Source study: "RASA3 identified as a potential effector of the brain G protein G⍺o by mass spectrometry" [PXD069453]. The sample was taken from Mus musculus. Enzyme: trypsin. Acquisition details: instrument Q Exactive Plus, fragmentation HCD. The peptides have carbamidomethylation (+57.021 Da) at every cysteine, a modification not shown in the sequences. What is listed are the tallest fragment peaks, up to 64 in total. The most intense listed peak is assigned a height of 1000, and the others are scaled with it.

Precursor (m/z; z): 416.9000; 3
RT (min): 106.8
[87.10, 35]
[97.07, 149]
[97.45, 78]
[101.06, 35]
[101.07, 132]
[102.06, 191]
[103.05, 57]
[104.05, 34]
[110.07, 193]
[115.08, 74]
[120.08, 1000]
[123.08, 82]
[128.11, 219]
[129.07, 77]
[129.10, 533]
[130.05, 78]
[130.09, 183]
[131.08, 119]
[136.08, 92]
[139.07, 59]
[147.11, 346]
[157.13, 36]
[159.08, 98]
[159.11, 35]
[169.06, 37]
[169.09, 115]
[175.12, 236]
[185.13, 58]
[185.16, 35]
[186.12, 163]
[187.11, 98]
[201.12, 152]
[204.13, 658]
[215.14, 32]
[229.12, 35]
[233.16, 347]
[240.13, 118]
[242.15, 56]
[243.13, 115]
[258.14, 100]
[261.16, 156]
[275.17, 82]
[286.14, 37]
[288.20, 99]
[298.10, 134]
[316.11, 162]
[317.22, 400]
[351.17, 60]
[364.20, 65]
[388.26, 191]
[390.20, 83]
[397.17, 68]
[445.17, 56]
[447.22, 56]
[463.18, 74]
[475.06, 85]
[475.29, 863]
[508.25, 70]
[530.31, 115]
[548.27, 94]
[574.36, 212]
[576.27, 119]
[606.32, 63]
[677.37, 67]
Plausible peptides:
1. FIEGEVVSALGK, 0.99
Elemental formula: C57H93N13O18 | Calculated mass: 1247.6762 Da | From protein: Actin-binding LIM protein 2 (Ablim2, Q8BL65) | Position in protein: 89-100 | Observed mass: 1247.678 Da
Peaks accounted for: 147.11 is y1; 204.13 is y2; 317.22 is y3; 159.11 is y3++; 388.26 is y4; 475.29 is y5; 574.36 is y6; 261.16 is b2; 390.20 is b3; 447.22 is b4; 576.27 is b5; 129.10 is y1-H2O; 130.09 is y1-NH3; 186.12 is y2-H2O; 187.11 is y2-NH3; 233.16 is a2; 548.27 is a5; 131.08 is internal-SA-CO; 157.13 is internal-AL-CO; 159.08 is internal-SA; 185.13 is internal-AL; 201.12 is internal-EV-CO; 215.14 is internal-IE-CO; 229.12 is internal-EV; 240.13 is internal-VSA-H2O; 242.15 is internal-ALG; 243.13 is internal-IE; 258.14 is internal-VSA; 286.14 is internal-GEV; 298.10 is internal-EGE-H2O; 316.11 is internal-EGE; 102.06 is immonium E; 120.08 is immonium F